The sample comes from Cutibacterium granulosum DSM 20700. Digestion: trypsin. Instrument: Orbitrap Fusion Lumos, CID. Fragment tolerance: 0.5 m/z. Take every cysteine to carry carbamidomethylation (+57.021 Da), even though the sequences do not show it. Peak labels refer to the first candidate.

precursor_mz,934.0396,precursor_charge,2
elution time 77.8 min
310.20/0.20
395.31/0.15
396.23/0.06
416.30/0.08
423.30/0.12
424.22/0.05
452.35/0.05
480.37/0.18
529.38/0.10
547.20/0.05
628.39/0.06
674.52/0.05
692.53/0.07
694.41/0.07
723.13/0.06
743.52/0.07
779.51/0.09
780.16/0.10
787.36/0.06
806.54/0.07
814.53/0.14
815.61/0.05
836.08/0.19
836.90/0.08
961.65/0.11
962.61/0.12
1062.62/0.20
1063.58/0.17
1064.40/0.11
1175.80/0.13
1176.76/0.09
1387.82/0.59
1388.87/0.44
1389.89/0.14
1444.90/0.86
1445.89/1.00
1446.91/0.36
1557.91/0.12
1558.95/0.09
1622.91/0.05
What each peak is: 416.30 y4 | 529.38 y5 | 628.39 y6 | 743.52 y7 | 814.53 y8 | 961.65 y9 | 1062.62 y10 | 1175.80 y11 | 1387.82 y13 | 694.41 y13 2+ | 1444.90 y14 | 723.13 y14 2+ | 1557.91 y15 | 779.51 y15 2+ | 836.08 y16 2+ | 310.20 b3 | 423.30 b4 | 480.37 b5 | 692.53 b7 | 674.52 b7-H2O | 395.31 a4 | 452.35 a5 | 815.61 y8 M+1 | 1063.58 y10 M+1 | 1176.76 y11 M+1 | 1388.87 y13 M+1 | 1558.95 y15 M+1
Peptide candidates:
  PVLIGPDLTFADVIAVAR, 0.99
Modified residues: none; Calculated mass: 1866.0615 Da; Error: +1.7 ppm; Explained intensity: 67%; Precursor neutral mass: 1866.065 Da